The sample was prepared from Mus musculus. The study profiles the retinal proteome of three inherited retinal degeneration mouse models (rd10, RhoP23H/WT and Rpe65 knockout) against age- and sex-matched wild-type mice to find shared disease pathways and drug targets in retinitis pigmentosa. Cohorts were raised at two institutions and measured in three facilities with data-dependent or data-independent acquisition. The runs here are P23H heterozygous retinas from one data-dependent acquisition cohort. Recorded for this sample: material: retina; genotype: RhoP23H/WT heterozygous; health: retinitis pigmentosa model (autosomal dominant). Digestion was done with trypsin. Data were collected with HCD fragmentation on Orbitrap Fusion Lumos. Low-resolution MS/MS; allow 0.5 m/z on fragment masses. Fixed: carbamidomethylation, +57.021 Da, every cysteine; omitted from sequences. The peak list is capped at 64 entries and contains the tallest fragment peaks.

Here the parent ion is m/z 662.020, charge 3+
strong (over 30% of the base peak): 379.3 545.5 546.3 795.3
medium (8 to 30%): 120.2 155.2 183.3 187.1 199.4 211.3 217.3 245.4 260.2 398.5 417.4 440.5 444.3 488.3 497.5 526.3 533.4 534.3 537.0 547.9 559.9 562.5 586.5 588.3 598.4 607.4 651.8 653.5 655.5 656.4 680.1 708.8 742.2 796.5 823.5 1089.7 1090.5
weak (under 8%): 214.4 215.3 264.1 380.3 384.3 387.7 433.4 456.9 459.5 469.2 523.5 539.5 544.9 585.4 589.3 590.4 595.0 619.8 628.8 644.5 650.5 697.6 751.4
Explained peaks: imm F (120.2) | b4 (379.3) | b4 isotope (380.3) | b8++ (398.5) | y4 (444.3) | b6 (533.4) | y10++ (545.5) | y5-NH3 (590.4) | y11++ (595.0) | y5 (607.4) | b14-H2O++ (680.1) | b8 (795.3) | y10 (1089.7) | y10 isotope (1090.5)
Rank 1: HGLAPGFDVPGLNTYGVLR isolated at M+1
Probability: 70%
Alternatives: HGLAPGFDVPGLN[Deamidated]TYGVLR (20%)
The 1 Da shift has two readings: isotope or deamidation.
Source protein: Lactamase, beta-like 1 (Lactbl1, S4R213) | Position in protein: 553-571